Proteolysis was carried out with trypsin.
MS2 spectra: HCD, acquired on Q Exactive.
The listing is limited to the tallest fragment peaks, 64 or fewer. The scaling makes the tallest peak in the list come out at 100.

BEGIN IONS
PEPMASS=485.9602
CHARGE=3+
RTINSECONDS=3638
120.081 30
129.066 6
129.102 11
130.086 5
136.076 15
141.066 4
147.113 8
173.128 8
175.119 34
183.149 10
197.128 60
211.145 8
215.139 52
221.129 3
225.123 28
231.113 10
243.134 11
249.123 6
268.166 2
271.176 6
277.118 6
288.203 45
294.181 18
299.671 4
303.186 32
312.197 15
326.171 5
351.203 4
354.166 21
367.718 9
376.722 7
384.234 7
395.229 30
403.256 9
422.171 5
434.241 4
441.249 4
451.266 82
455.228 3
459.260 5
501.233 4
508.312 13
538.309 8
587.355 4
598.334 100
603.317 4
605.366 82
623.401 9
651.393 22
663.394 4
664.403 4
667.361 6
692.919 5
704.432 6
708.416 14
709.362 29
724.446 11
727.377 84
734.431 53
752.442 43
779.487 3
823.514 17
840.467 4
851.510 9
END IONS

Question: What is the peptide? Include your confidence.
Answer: AGVRPGLTVPITFK [99%]

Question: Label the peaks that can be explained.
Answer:
147.113  y1
294.181  y2
395.229  y3
508.312  y4
605.366  y5
303.186  y5++
704.432  y6
664.403  y12++
692.919  y13++
129.066  b2
384.234  b4
538.309  b6
651.393  b7
752.442  b8
376.722  b8++
851.510  b9
129.102  y1-H2O
130.086  y1-NH3
587.355  y5-H2O
734.431  b8-H2O
367.718  b8-H2O++
623.401  a7
724.446  a8
823.514  a9
183.149  internal-PI-CO
197.128  internal-VP
211.145  internal-PI
215.139  internal-LT
221.129  internal-TF-CO
231.113  internal-TF-H2O
249.123  internal-TF
268.166  internal-PGL
459.260  internal-PITF
120.081  F immonium